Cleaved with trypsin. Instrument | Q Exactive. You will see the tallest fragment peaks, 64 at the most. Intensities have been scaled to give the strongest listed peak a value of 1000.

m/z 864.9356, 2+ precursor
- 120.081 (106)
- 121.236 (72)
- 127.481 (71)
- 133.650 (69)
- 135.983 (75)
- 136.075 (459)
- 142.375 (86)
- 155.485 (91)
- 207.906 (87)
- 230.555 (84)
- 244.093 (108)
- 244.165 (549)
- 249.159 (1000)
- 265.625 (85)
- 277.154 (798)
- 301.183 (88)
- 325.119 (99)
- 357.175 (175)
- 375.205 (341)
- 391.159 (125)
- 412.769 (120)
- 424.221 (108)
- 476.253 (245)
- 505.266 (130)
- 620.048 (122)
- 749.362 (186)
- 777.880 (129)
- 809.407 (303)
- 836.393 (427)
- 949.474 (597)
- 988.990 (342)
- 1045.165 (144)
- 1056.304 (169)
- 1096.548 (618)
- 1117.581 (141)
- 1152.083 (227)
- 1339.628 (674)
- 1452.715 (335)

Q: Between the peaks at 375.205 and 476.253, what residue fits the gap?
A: The step is 101.048; threonine (T) has residue mass 101.048 and matches it.

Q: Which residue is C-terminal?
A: Lysine, K.

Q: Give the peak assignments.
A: 249.159 = a2, 277.154 = b2, 1339.628 = y11, 1096.548 = y9, 949.474 = y8, 244.165 = y2, 136.075 = Y immonium, 836.393 = y7, 375.205 = y3, 1452.715 = y12, 476.253 = y4, 749.362 = y6, 357.175 = internal-IDQ, 505.266 = b4, 391.159 = internal-DQF, 244.093 = internal-DQ, 120.081 = F immonium

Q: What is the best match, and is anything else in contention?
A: LYIDQFLSSWTMPK [99%]

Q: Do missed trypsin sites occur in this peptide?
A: No missed sites.

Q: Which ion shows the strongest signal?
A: The peak at m/z 249.159 is the ion a2, which here means the first 2 residues (LY), charge 1+, minus CO.

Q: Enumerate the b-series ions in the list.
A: b2 and b4.

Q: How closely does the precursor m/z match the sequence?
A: The calculated value is m/z 864.9369, and the resulting error is -1.5 ppm.